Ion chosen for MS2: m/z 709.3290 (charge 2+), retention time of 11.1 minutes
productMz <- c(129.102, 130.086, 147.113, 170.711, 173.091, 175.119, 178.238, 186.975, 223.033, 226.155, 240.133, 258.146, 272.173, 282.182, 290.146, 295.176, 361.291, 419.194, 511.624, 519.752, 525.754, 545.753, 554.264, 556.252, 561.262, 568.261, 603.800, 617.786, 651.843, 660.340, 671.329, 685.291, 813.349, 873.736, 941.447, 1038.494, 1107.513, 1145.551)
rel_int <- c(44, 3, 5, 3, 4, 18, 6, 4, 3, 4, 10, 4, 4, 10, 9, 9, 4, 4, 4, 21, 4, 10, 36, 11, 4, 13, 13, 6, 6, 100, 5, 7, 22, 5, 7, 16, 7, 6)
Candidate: IVS(ph)PKQEHEDR (prob. 99%)
Mods: phosphorylation on S3; Elemental formula: C56H93N18O23P; Calculated monoisotopic mass: 1416.6399 Da; Mass error: +2.5 ppm; Backbone bonds with an ion: 8 of 10; Taxon: Mus musculus; Order taken from the database: I1-S3
Interpreted peaks: [(175.119, "y1"), (226.155, "int PK"), (282.182, "b3-H3PO4"), (290.146, "y2"), (419.194, "y3"), (519.752, "y8(2+)"), (554.264, "y9-H3PO4(2+)"), (556.252, "y4"), (603.800, "y10-H3PO4(2+)"), (660.340, "precursor-H3PO4(2+)"), (685.291, "y5"), (813.349, "y6"), (941.447, "y7"), (1038.494, "y8"), (1107.513, "y9-H3PO4"), (1145.551, "b10-H3PO4")]

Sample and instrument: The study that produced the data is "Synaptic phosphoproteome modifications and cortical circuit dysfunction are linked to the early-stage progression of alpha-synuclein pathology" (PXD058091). Sample species: Mus musculus. The sample: strain: C57; material: sensorimotor cortex homogenate; treatment: monomeric alpha-synuclein (control); time: 3 months post-injection; extract: phosphopeptide enrichment (PolyMAC). The proteins were cleaved with trypsin. Mass spectrometer: Orbitrap Fusion Lumos. Fragmentation method: HCD.